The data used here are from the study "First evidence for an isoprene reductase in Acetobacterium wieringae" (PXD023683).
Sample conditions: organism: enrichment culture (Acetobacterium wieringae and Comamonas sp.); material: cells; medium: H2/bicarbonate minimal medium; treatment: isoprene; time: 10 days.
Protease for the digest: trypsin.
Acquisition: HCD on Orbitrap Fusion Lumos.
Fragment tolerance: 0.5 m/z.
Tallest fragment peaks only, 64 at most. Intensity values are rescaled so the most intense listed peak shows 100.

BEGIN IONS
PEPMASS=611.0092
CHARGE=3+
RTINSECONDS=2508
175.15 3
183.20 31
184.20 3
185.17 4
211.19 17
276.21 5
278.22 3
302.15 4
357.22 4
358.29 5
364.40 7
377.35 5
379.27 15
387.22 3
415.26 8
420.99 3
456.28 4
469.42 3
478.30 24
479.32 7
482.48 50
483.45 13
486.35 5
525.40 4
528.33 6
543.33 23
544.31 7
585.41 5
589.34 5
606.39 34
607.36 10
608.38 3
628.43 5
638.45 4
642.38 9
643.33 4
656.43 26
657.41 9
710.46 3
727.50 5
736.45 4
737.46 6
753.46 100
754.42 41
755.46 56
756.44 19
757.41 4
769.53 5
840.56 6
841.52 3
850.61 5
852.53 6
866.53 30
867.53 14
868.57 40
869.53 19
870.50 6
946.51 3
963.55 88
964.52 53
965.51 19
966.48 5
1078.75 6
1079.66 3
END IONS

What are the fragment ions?
175.15 [y1], 278.22 [y2], 379.27 [y3], 478.30 [y4], 606.39 [y5], 753.46 [y6], 377.35 [y6^2+], 866.53 [y7], 963.55 [y8], 482.48 [y8^2+], 456.28 [b4], 585.41 [b5], 642.38 [b6], 755.46 [b7], 868.57 [b8], 1078.75 [b10], 589.34 [y5-NH3], 946.51 [y8-NH3], 185.17 [a2], 479.32 [y4 M+1], 607.36 [y5 M+1], 643.33 [b6 M+1], 754.42 [y6 M+1], 756.44 [b7 M+1], 867.53 [y7 M+1], 869.53 [b8 M+1], 964.52 [y8 M+1], 1079.66 [b10 M+1]

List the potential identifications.
#1 VLKDEGLLPIFQVTCR (confidence 0.99)

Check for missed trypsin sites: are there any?
1 altogether: after K3.

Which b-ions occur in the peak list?
b4, b5, b6, b7, b8 and b10.